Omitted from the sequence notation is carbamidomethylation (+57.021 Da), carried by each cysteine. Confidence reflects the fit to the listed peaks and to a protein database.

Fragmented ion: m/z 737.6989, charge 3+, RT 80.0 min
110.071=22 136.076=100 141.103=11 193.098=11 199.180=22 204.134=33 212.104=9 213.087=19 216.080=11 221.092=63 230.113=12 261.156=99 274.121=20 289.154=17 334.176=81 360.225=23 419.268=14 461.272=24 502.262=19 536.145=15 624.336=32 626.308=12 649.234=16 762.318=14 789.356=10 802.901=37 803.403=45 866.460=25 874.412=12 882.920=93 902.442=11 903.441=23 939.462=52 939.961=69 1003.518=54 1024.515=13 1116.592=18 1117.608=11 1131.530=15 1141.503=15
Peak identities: none
Sequence: unidentified
Neutral mass: 2210.075 Da

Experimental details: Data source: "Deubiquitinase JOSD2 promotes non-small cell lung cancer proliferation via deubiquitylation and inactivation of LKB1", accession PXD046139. Sample organism: Homo sapiens. The sample: material: cell lysate affinity pull-down. The digesting enzyme was trypsin. How were the spectra acquired? On Q Exactive Plus, using HCD.